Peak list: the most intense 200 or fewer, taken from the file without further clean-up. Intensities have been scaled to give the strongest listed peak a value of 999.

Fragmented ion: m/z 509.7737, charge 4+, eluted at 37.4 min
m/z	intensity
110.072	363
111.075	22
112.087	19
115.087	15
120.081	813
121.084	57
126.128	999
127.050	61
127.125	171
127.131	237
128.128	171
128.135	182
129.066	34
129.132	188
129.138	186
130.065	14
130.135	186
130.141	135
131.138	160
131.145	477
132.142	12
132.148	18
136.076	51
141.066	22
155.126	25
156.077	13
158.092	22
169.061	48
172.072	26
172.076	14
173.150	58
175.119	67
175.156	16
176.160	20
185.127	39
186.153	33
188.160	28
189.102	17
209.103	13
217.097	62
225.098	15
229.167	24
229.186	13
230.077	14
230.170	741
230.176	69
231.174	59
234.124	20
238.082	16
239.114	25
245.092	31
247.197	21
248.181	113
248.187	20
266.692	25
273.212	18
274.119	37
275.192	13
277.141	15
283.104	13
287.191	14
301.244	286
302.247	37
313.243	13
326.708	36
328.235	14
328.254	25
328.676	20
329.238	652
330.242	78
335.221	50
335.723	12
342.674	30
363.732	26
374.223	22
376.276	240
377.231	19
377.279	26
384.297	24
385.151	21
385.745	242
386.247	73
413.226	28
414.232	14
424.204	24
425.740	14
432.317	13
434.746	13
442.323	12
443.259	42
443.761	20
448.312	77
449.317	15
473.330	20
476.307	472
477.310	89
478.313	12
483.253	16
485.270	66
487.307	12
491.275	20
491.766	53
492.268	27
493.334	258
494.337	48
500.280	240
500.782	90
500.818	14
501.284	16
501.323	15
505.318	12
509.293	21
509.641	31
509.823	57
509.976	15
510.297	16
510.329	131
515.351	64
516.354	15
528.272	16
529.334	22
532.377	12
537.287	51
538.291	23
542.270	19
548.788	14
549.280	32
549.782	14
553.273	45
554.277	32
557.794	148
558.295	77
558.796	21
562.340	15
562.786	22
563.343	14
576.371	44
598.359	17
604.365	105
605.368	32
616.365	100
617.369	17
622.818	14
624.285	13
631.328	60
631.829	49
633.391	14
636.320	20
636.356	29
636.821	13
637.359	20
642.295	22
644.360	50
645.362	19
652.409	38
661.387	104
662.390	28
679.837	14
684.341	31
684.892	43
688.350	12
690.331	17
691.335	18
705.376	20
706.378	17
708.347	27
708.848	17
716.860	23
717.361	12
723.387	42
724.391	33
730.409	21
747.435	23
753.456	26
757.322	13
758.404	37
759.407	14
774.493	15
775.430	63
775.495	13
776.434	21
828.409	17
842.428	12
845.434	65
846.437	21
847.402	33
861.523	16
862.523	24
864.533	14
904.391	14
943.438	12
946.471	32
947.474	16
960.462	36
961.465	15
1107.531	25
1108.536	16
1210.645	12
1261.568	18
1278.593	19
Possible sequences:
- (tmt)-VFQGNFDNDTHRK(tmt) (confidence 99%)
Calculated mass: 2035.0641 Da | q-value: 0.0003 | Taxon: Homo sapiens | Measured neutral mass: 2035.066 Da | Order not fixed by the main ion series: none
Fragment matches:
| m/z | ion |
|---|---|
| 126.128 | tag reporter |
| 120.081 | immonium F |
| 230.170 | intact tag |
| 329.238 | b_1 |
| 131.145 | tag reporter |
| 476.307 | b_2 |
| 110.072 | immonium H |
| 301.244 | a_1 |
| 385.745 | y_4(2+) |
| 376.276 | y_1 |
| 500.280 | y_6(2+) |
| 127.131 | tag reporter |
| 129.132 | tag reporter |
| 129.138 | tag reporter |
| 130.135 | tag reporter |
| 128.135 | tag reporter |
| 127.125 | tag reporter |
| 128.128 | tag reporter |
| 131.138 | tag reporter |
| 557.794 | y_7(2+) |
| 130.141 | tag reporter |
| 604.365 | b_3 |
| 661.387 | b_4 |
| 500.782 | y_6(2+)+i |
| 477.310 | b_2+i |
| 330.242 | b_1+i |
| 558.295 | y_7(2+)+i |
| 448.312 | a_2 |
| 386.247 | y_4(2+)+i |
| 515.351 | y_2-NH3 |
| 775.430 | b_5 |
| 631.328 | y_8(2+) |
| 231.174 | intact tag+i |
| 121.084 | immonium F+i |
| 491.766 | y_6-NH3(2+) |
| 335.221 | y_3(2+) |
| 644.360 | b_4-NH3 |
| 631.829 | y_8(2+)+i |
| 576.371 | a_3 |
| 443.259 | y_5(2+) |
| 652.409 | y_3-NH3 |
| 302.247 | a_1+i |
| 758.404 | b_5-NH3 |
| 326.708 | y_3-NH3(2+) |
| 605.368 | b_3+i |
| 549.280 | y_7-NH3(2+) |
| 662.390 | b_4+i |
| 708.347 | y_10-NH3(2+) |
| 492.268 | y_6-NH3(2+)+i |
| 172.072 | GN internal |
| 377.279 | y_1+i |
| 753.456 | y_4-NH3 |
| 239.114 | TH internal |
| 266.692 | y_2(2+) |
| 716.860 | y_10(2+) |
| 747.435 | a_5 |
| 111.075 | immonium H+i |
| 558.796 | y_7(2+)+2i |
| 776.434 | b_5+i |
| 443.761 | y_5(2+)+i |
| 491.275 | y_6-H2O(2+) |
| 377.231 | y_4-NH3(2+) |
| 112.087 | immonium R-NH3 |
| 645.362 | b_4-NH3+i |
| 132.148 | tag reporter+i |
| 708.848 | y_10-NH3(2+)+i |
| 501.284 | y_6(2+)+2i |
| 516.354 | y_2-NH3+i |
| 449.317 | a_2+i |
| 633.391 | a_4 |
| 549.782 | y_7-NH3(2+)+i |
| 759.407 | b_5-NH3+i |
| 230.077 | DN internal |
| 679.837 | y_9-NH3(2+) |
| 548.788 | y_7-H2O(2+) |
| 622.818 | y_8-NH3(2+) |
| 434.746 | y_5-NH3(2+) |
| 478.313 | b_2+2i |
| 132.142 | tag reporter+i |
| 688.350 | y_9(2+) |
| 717.361 | y_10(2+)+i |
| 335.723 | y_3(2+)+i |
| 532.377 | y_2 |

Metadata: The sample originates from Homo sapiens. Sample conditions: run type: fraction series; material: cells; fraction: 5. Protease used: trypsin. Fragment spectra were generated by HCD and measured on Q Exactive HF.